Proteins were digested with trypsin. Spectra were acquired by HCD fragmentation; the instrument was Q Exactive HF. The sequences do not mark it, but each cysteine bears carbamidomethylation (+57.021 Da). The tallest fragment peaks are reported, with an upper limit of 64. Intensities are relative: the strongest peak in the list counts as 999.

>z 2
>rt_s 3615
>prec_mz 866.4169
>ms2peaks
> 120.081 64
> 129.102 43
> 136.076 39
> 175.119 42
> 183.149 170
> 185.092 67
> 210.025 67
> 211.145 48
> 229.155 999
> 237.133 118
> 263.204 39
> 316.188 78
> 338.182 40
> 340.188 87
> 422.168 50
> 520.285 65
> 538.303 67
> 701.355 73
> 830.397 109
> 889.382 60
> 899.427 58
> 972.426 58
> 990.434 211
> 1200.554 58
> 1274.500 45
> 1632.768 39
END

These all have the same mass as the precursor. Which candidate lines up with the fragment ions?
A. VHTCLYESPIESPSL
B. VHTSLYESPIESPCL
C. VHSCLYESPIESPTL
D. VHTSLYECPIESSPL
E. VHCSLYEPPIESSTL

Choice D, VHTSLYECPIESSPL. For the b and y ions, the match counts are 6 for A, 6 for B, 3 for C, 10 for D and 3 for E.

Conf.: 99%
Peak labels: 229.155 [y_2+ +PL], 316.188 [y_3+ +S], 1632.768 [y_14+], 237.133 [b_2+ +VH], 338.182 [b_3+ +T], 538.303 [b_5+ +SL], 701.355 [b_6+ +Y], 830.397 [b_7+ +E], 990.434 [b_8+ +C], 1200.554 [b_10+ +PI], 211.145 [y_2-H2O+], 520.285 [b_5-H2O+], 972.426 [b_8-H2O+], 185.092 [internal SP], 340.188 [internal PIE], 136.076 [immonium Y]